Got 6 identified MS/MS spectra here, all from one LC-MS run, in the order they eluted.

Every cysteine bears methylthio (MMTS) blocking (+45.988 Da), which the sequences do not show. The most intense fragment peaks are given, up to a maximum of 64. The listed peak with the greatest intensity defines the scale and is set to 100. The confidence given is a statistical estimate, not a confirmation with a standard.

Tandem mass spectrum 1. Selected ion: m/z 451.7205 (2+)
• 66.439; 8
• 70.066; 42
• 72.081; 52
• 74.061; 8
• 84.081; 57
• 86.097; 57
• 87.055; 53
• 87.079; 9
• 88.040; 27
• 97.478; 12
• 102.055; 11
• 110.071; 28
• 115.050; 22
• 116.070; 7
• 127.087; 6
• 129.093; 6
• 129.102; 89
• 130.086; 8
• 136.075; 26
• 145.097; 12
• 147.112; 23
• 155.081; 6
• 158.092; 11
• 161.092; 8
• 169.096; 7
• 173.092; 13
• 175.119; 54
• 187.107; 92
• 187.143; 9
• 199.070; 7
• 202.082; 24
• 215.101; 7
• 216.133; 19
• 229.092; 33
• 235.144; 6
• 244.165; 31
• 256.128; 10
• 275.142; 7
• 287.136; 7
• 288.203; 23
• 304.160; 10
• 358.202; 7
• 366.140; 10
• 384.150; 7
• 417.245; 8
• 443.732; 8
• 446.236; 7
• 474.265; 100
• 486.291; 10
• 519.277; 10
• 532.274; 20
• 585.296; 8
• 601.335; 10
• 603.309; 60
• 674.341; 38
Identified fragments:
y1 +R: 175.119
y2 +E: 304.160
y3 +L: 417.245
y4 +G: 474.265
y5 +E: 603.309
y6 +A: 674.341
b2 +GG: 115.050
b3 +N: 229.092
y1-17: 158.092
y2-17: 287.136
y5-18: 585.296
a2: 87.055
L/I immonium: 86.097
E immonium: 102.055
Plausible peptides:
1) GGNAEGLER - firm
PTMs: none
Mass error: +1.2 ppm
Share of listed intensity explained: 38%
Observed mass: 901.426 Da

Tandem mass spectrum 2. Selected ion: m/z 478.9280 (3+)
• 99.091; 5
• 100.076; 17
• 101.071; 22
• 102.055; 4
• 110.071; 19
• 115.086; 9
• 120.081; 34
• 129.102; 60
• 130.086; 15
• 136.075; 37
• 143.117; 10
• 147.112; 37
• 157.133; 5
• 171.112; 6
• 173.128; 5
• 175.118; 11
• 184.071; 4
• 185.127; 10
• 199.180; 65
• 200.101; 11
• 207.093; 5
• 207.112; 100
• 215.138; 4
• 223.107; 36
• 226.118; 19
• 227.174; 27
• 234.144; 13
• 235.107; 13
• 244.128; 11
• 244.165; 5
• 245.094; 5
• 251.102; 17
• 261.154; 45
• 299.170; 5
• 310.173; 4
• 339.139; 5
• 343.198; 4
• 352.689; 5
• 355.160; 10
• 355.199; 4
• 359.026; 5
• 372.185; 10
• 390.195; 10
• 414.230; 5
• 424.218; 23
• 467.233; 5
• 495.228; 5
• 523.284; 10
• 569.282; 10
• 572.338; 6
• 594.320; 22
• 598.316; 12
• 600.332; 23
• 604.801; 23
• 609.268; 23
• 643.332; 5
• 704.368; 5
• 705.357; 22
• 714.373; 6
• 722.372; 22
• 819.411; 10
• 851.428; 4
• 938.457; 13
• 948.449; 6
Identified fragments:
y1 +K: 147.112
y2 +N: 261.154
y3 +E: 390.195
y5 +PI: 600.332
y6 +N: 714.373
y7 +H: 851.428
y8 +S: 938.457
y10^2+ +AQ: 569.282
y11^2+ +A: 604.801
b2 +IL: 227.174
b10^2+: 523.284
y1-18: 129.102
y1-17: 130.086
y2-17: 244.128
y3-18: 372.185
b7-17: 704.368
b7-17^2+: 352.689
a2: 199.180
internal-SHN: 339.139
Q immonium: 101.071
E immonium: 102.055
H immonium: 110.071
Plausible peptides:
1) ILAAQSHNPIENK - firm
PTMs: none
Mass error: -0.4 ppm
Share of listed intensity explained: 42%
Observed mass: 1433.762 Da

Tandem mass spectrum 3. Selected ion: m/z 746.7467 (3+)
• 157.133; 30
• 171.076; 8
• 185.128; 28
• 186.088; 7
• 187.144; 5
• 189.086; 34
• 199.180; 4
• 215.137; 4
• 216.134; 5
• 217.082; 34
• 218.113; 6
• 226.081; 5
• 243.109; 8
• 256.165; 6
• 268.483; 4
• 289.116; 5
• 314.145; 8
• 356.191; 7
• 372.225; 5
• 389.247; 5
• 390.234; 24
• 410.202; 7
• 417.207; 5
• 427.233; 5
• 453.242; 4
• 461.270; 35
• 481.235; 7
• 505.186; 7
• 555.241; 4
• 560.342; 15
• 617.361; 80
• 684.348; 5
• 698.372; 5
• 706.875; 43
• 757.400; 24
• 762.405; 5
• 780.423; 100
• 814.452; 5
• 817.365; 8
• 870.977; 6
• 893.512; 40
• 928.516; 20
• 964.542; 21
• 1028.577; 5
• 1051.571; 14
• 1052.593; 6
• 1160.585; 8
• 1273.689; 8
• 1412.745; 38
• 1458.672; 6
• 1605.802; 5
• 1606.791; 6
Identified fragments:
y3 +NKK: 389.247
y8: 928.516
y13: 1412.745
y13^2+: 706.875
y14^2+ +T: 757.400
b2 +AL: 185.128
b3 +A: 256.165
y3-17: 372.225
b5-17: 481.235
a2: 157.133
internal-SSN: 289.116
internal-ANQ: 314.145
internal-NQL: 356.191
internal-THTL: 453.242
Plausible peptides:
1) ALANQLLTPSSNVSTHTLNKK isolated at M+1 - good
PTMs: none
Share of listed intensity explained: 29%
Observed mass: 2237.218 Da (M+1 peak)

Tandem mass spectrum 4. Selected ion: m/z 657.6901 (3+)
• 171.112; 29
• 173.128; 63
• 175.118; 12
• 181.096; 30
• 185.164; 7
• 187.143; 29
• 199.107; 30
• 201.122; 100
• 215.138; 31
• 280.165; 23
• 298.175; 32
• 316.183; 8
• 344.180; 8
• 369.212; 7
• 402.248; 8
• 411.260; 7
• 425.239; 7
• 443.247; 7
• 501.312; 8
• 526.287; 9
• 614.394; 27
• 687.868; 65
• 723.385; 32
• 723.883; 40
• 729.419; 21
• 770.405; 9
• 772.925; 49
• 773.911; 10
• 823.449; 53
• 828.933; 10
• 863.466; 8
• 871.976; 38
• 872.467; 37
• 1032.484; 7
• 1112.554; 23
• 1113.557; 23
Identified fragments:
y1 +R: 175.118
y3 +LN: 402.248
y4 +V: 501.312
y5 +I: 614.394
y6 +D: 729.419
y12^2+: 687.868
y13^2+ +A: 723.385
y14^2+ +V: 772.925
y15^2+ +T: 823.449
y16^2+ +P: 871.976
b5: 526.287
y16-17^2+: 863.466
a2: 201.122
a3: 298.175
internal-VA: 171.112
internal-PT-18: 181.096
internal-PT: 199.107
internal-PTVA: 369.212
internal-IPTV: 411.260
y13^2+ iso1: 723.883
Plausible peptides:
1) DIPTVAPANDLLDIVLNR with a sodium ion in place of a proton (+21.982 Da); the site is not settled - good
Observed mass: 1970.048 Da

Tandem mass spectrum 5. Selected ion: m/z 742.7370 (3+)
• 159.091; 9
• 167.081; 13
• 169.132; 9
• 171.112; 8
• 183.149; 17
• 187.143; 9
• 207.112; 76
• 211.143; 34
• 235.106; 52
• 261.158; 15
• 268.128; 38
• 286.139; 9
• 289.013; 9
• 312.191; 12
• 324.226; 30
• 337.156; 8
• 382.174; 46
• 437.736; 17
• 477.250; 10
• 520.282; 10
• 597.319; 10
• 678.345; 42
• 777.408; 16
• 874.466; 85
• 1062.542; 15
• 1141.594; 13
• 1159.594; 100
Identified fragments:
y4: 520.282
y6 +GT: 678.345
y7 +V: 777.408
y8 +P: 874.466
y8^2+: 437.736
y10 +ST: 1062.542
y11 +P: 1159.594
b2 +SF: 235.106
b3 +F: 382.174
y11-18: 1141.594
b4-18: 477.250
a2: 207.112
internal-PL-28: 183.149
internal-PL: 211.143
internal-FL: 261.158
internal-PST-18: 268.128
internal-PST: 286.139
internal-TPL: 312.191
internal-PLL: 324.226
internal-PVGTIE: 597.319
Plausible peptides:
1) SFFLFTPLLPSTPVGTIEMK isolated at M+1 - good
PTMs: none
Share of listed intensity explained: 91%
Observed mass: 2225.189 Da (M+1 peak)

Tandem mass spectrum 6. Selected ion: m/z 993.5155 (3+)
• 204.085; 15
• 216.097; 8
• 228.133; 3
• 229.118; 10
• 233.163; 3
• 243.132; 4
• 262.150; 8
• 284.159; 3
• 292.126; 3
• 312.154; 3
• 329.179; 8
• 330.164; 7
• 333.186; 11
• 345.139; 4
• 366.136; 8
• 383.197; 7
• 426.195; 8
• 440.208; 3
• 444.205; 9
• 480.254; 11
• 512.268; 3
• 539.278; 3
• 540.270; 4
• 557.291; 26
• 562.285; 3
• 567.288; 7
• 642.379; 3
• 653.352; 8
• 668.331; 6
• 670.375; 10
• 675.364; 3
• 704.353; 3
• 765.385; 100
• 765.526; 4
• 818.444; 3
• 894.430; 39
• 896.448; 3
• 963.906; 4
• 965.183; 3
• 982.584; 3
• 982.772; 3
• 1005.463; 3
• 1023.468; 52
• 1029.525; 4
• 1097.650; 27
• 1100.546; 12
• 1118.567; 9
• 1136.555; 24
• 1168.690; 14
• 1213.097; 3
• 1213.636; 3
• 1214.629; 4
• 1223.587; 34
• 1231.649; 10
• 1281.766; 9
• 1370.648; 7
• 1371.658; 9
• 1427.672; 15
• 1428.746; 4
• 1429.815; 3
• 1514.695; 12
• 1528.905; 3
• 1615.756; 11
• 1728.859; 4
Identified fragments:
y2 +SR: 262.150
y3 +A: 333.186
y4 +F: 480.254
y5 +S: 567.288
y6 +T: 668.331
y7 +P: 765.385
y7^2+: 383.197
y8 +E: 894.430
b2 +DL: 229.118
b3 +T: 330.164
b3-18: 312.154
internal-SGF: 292.126
Plausible peptides:
1) DLTKLLYETALLTSGFSLDEPTSFASR isolated at M+3 - good
PTMs: none
Share of listed intensity explained: 33%
Observed mass: 2977.525 Da (M+3 peak)

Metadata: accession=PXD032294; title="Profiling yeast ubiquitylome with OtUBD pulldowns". The sample derives from Saccharomyces cerevisiae. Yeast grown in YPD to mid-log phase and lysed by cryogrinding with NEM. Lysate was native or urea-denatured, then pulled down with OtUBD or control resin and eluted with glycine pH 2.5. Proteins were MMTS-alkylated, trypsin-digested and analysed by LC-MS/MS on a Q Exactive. Sample details: material: whole cell lysate, affinity pulldown eluate; medium: YPD; time: mid-exponential phase. The proteins underwent trypsin digestion. Spectrometer: Q Exactive.